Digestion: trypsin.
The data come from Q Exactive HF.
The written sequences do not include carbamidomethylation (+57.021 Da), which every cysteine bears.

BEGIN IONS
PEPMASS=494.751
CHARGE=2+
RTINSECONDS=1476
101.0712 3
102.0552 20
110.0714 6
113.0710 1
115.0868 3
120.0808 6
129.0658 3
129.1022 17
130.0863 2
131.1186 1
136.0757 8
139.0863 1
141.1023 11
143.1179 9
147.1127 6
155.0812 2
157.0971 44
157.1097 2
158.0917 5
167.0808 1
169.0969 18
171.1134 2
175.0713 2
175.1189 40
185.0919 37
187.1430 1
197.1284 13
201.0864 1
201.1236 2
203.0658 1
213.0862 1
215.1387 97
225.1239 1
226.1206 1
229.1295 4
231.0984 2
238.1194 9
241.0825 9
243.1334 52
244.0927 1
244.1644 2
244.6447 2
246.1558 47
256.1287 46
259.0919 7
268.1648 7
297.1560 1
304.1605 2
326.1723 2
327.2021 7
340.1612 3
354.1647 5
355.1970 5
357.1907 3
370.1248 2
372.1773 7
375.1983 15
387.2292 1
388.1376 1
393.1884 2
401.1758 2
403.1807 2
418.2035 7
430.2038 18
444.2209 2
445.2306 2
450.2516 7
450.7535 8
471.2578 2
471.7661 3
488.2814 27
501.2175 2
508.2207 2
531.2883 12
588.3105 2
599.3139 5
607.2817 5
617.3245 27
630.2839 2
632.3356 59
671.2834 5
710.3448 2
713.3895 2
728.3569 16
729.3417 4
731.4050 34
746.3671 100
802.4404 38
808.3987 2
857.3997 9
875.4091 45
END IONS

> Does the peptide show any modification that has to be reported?
No, none.

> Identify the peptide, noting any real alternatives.
LEEELEAR, probability 99%

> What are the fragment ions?
102.06 [imm. E]; 157.11 [y1-H2O]; 158.09 [y1-NH3]; 175.12 [y1]; 201.09 [internal EA]; 215.14 [a2]; 225.12 [b2-H2O]; 229.13 [y2-NH3]; 231.10 [internal EE-CO]; 241.08 [internal EE-H2O]; 243.13 [b2]; 244.64 [y4++]; 246.16 [y2]; 259.09 [internal EE]; 354.16 [b3-H2O]; 357.19 [y3-H2O]; 370.12 [internal EEE-H2O]; 372.18 [b3]; 375.20 [y3]; 388.14 [internal EEE]; 471.26 [y4-NH3]; 488.28 [y4]; 501.22 [b4]; 599.31 [y5-H2O]; 617.32 [y5]; 728.36 [y6-H2O]; 729.34 [y6-NH3]; 746.37 [y6]; 857.40 [y7-H2O]; 875.41 [y7]
Apparently also in the isolation window: SPAVTLNER, charge 2, m/z 493.77; its peaks: 185.09 [b2]; 256.13 [b3]; 304.16 [y2]; 355.20 [b4]; 418.20 [y3]; 531.29 [y4]; 632.34 [y5]; 731.41 [y6]; 802.44 [y7]